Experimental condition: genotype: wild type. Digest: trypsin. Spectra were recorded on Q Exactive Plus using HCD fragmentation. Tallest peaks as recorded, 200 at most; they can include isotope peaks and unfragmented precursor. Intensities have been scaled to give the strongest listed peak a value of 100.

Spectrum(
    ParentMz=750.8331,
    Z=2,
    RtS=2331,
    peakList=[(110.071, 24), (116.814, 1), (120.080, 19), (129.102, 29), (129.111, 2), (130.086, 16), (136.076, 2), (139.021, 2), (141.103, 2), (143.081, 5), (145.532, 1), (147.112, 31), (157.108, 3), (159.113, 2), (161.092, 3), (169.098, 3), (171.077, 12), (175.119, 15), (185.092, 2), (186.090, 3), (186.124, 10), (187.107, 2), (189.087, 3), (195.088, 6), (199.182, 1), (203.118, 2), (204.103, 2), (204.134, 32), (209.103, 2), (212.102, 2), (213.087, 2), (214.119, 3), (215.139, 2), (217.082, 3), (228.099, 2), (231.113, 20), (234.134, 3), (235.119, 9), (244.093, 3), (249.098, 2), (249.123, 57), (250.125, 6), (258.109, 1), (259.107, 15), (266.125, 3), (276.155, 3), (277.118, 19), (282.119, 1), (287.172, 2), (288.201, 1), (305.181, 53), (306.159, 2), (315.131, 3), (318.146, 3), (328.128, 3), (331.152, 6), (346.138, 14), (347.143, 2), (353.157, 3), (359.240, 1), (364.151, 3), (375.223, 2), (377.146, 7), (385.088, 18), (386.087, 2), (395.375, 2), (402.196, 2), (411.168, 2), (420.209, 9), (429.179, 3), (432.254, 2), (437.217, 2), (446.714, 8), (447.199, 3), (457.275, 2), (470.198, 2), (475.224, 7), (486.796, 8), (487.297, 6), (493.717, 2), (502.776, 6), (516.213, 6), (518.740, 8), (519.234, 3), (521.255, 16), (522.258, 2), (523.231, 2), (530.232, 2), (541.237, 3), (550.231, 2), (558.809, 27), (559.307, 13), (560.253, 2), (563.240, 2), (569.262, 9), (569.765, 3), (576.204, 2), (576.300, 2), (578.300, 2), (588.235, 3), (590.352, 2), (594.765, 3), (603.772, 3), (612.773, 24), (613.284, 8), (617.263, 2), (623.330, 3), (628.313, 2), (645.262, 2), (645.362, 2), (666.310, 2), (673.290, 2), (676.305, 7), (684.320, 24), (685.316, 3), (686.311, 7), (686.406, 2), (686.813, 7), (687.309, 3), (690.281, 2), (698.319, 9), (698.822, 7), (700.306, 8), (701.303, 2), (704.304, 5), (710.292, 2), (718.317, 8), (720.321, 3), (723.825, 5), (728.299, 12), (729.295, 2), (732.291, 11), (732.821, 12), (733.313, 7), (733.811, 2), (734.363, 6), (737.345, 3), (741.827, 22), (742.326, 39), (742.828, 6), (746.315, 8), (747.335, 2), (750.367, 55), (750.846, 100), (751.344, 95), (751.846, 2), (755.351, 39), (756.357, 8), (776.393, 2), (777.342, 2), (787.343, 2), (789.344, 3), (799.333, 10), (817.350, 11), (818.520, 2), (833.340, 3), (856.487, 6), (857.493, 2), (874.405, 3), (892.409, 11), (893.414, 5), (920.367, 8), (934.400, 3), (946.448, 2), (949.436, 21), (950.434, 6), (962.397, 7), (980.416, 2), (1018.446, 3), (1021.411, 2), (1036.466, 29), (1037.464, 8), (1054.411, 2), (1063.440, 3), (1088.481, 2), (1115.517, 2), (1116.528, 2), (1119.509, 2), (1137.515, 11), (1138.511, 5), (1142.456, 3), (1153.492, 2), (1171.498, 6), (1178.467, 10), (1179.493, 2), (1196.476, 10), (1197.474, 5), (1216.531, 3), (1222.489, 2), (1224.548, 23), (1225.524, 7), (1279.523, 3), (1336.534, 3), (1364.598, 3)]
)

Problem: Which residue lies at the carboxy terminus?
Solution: Lysine, written K.

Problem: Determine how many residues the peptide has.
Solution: Residues: 14.

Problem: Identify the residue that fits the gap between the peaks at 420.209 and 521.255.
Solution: Peak-to-peak difference 101.046; matches threonine (T), residue mass 101.048.

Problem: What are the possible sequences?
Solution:
#1 EFSTSGHAYTDTGK - 0.99

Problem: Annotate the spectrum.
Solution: 249.12 a2; 305.18 y3; 742.33 parent-17^2; 755.35 y7; 204.13 y2; 147.11 y1; 1036.47 y10; 129.10 y1-18; 110.07 Imm-H; 684.32 y6; 612.77 y12^2; 1224.55 y12; 741.83 parent-18^2; 949.44 y9; 120.08 Imm-F; 277.12 b2; 521.26 y5; 130.09 y1-17; 259.11 b2-18; 346.14 b3-18; 171.08 ST-18 internal; 728.30 b7-18; 1137.52 y11; 892.41 y8; 817.35 b8; 1178.47 b11-18; 186.12 y2-18; 1196.48 b11; 799.33 b8-18; 569.26 y11^2; 420.21 y4; 756.36 y7 13C; 746.32 b7; 518.74 y10^2; 718.32 a7; 446.71 y8^2; 1037.46 y10 13C; 962.40 b9-18; 686.81 y13^2 13C; 475.22 y9^2; 686.31 y13^2; 742.83 parent-17^2 13C; 250.13 a2 13C; 950.43 y9 13C; 195.09 GH internal; 1138.51 y11 13C; 893.41 y8 13C; 1197.47 b11 13C; 364.15 b3; 569.77 y11^2 13C; 217.08 TD internal; 874.41 y8-18; 737.35 y7-18; 541.24 b10^2; 1018.45 y10-18; 1336.53 b13-18; 603.77 y12-18^2; 189.09 ST internal; 161.09 ST-28 internal; 687.31 y13^2 13C2; 1063.44 b10-18; 353.16 SGHA internal; 1279.52 b12-18; 266.13 GHA internal; 287.17 y3-18; 522.26 y5 13C; 560.25 y11-18^2; 209.10 HA internal; 980.42 b9; 666.31 y6-18; 402.20 y4-18; 187.11 y2-17; 136.08 Imm-Y; 729.30 b7-18 13C; 1119.51 y11-18; 347.14 b3-18 13C; 282.12 SGH internal

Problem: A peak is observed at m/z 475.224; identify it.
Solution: m/z 475.224 is y9^2: the last 9 residues (GHAYTDTGK), charge 2+.

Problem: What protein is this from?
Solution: Non-selective voltage-gated ion channel VDAC3 (Vdac3, Q60931), residues 40 to 53.